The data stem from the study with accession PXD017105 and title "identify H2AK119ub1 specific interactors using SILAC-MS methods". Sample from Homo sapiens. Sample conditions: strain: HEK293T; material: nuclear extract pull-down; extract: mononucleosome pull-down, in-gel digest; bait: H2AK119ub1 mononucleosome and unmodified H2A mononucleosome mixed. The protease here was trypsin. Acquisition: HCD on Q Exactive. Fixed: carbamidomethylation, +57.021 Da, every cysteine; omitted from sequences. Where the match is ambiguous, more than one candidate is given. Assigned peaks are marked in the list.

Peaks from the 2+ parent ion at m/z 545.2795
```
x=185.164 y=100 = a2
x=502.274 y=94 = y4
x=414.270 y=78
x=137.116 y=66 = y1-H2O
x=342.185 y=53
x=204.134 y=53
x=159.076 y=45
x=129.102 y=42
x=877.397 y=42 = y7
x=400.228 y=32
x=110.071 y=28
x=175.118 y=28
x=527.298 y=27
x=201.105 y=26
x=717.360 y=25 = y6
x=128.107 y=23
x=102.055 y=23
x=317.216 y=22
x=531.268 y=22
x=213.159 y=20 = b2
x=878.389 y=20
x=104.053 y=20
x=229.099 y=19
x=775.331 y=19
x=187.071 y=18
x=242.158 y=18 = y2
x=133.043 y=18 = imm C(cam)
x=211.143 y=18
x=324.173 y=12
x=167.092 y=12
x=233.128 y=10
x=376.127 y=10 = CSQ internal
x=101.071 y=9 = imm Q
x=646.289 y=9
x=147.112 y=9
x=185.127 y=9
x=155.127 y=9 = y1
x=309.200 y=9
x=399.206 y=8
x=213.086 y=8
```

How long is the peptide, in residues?
Number of residues: 9.

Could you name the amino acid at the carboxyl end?
Lysine [K].

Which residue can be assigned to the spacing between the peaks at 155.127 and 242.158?
A difference of 87.031 is observed; it matches serine (S), residue mass 87.032.

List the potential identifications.
IVCSQPYSK[+8.0142], secure

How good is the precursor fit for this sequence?
Compared with the calculated m/z (545.2781), the error amounts to +2.6 ppm.